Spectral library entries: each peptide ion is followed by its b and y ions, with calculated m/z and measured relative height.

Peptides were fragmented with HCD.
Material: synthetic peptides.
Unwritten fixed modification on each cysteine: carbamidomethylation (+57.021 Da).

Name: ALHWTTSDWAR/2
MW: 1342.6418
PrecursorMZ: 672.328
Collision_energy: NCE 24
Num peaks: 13
175.12 4 y1+
322.19 62 b3+
432.24 12 y3+
508.27 14 b4+
580.27 100 y9++
609.31 9 b5+
634.29 8 y5+
636.81 12 y10++
735.34 16 y6+
836.39 45 y7+
912.42 5 b8+
1022.47 55 y8+
1159.53 3 y9+

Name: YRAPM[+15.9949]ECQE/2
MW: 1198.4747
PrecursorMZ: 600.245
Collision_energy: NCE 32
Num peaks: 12
148.06 27 y1+
276.12 11 y2+
318.15 25 b5++
320.17 50 b2+
382.67 30 b6++
391.21 38 b3+
462.69 8 b7++
635.30 63 b5+
764.34 100 b6+
880.32 9 y7+
924.37 48 b7+
1052.43 12 b8+

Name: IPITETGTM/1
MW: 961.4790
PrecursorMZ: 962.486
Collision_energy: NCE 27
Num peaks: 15
150.06 2 y1+
211.14 59 b2+
251.11 7 y2+
308.13 4 y3+
324.23 30 b3+
409.18 27 y4+
425.28 48 b4+
538.22 11 y5+
554.32 100 b5+
639.27 47 y6+
655.37 62 b6+
712.39 36 b7+
752.35 4 y7+
813.44 39 b8+
849.40 78 y8+

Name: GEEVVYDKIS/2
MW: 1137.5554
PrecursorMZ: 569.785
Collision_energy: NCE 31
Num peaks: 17
106.05 19 y1+
187.07 100 b2+
219.13 5 y2+
316.11 97 b3+
347.23 16 y3+
362.70 2 y6++
415.18 53 b4+
462.26 22 y4+
514.25 25 b5+
625.32 55 y5+
677.31 7 b6+
724.39 56 y6+
792.34 10 b7+
823.46 18 y7+
920.44 10 b8+
952.50 12 y8+
1033.52 12 b9+

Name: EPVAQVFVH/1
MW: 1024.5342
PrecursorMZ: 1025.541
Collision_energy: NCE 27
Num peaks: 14
156.08 44 y1+
255.15 29 y2+
326.17 6 b3+
397.21 10 b4+
402.21 66 y3+
501.28 46 y4+
525.27 48 b5+
624.34 99 b6+
629.34 19 y5+
700.38 38 y6+
771.40 100 b7+
799.45 10 y7+
870.47 84 b8+
896.50 29 y8+